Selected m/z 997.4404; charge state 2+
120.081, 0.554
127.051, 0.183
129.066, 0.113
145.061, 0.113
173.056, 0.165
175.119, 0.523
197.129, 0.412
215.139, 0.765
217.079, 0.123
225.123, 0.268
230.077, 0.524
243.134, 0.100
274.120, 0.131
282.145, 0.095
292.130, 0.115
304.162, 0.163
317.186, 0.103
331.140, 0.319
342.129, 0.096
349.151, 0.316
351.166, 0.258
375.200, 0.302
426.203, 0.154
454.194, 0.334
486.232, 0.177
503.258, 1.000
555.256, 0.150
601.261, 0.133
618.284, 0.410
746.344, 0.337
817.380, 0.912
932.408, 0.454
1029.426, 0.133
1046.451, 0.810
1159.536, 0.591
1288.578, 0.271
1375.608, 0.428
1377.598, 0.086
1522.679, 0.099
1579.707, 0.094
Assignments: 175.119 [y1 +R]; 304.162 [y2 +E]; 375.200 [y3 +A]; 503.258 [y4 +Q]; 618.284 [y5 +D]; 746.344 [y6 +Q]; 817.380 [y7 +A]; 932.408 [y8 +D]; 1046.451 [y9 +N]; 1159.536 [y10 +L]; 1288.578 [y11 +E]; 1375.608 [y12 +S]; 1522.679 [y13 +F]; 1579.707 [y14 +G]; 243.134 [b2 +EI]; 486.232 [y4-NH3]; 1029.426 [y9-NH3]; 225.123 [b2-H2O]; 282.145 [b3-H2O]; 454.194 [b5-H2O]; 601.261 [b6-H2O]; 215.139 [a2]; 145.061 [GN[Deamidated]-CO internal]; 173.056 [GN[Deamidated] internal]; 230.077 [ND internal]; 274.120 [GFS-H2O internal]; 292.130 [GFS internal]; 120.081 [Imm-F]
Suggested sequence: EIGN[Deamidated]GFSELNDAQDQAER
ID confidence: 99%
Lower-ranked matches: none close
Modified residues: deamidation on N4
Theoretical neutral mass: 1992.8661 Da
Matched intensity: 81%
Bond coverage: 15 of 17
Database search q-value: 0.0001
Neutral mass: 1992.866 Da
Order not shown by the fragments: E1-I2, G3-N4

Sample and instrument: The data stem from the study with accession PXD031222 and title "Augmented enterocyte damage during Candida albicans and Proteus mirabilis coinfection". Species in the dataset: Candida albicans and Proteus mirabilis HI4320. The sample: strain: HI4320; medium: KBM cell culture medium; treatment: none (unconditioned medium); time: 5 h. Digestion of the proteins employed trypsin. Measurements were performed with Q Exactive HF as the instrument.